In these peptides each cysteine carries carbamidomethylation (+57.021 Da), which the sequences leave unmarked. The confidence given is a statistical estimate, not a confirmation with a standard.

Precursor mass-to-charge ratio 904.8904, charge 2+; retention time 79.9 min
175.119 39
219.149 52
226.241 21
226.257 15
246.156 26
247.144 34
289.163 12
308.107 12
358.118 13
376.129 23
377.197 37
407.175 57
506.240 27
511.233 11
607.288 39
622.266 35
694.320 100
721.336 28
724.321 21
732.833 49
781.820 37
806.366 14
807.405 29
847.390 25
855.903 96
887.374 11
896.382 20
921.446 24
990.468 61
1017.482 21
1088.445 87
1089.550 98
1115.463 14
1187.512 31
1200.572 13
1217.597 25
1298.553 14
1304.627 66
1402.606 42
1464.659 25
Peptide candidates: {"VFCSQVS[+79.9663]NLSTEMAR": "99%"}
Mods: phosphorylation on S7
Chemical formula: C71H118N21O28PS2
Error: +1.6 ppm
Neutral mass: 1807.766 Da
Interpreted peaks: 175.12 = y1, 219.15 = a2, 246.16 = y2, 247.14 = b2, 308.11 = internal-FC, 358.12 = internal-CSQ-H2O, 376.13 = internal-CSQ, 377.20 = y3, 407.18 = b3, 506.24 = y4, 607.29 = y5, 622.27 = b5, 694.32 = y6, 721.34 = b6, 732.83 = y13-H3PO4^2, 781.82 = y13^2, 806.37 = y14-H3PO4^2, 807.41 = y7, 855.90 = p-H3PO4^2, 896.38 = p-NH3^2, 921.45 = y8, 990.47 = y9-H3PO4, 1017.48 = b9-H3PO4, 1088.45 = y9, 1115.46 = b9, 1187.51 = y10, 1217.60 = y11-H3PO4, 1298.55 = y11-NH3, 1304.63 = y12-H3PO4, 1402.61 = y12, 1464.66 = y13-H3PO4

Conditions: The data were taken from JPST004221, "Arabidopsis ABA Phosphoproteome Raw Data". Organism of origin: Arabidopsis thaliana. Recorded for this sample: strain: Col-0; genotype: wild type; material: shoot; treatment: abscisic acid (ABA); dose: 50 µM; time: 90 min; extract: phosphopeptide enrichment (HAMMOC). The proteins were cleaved with trypsin. Fragmentation by HCD; spectra measured on Q Exactive.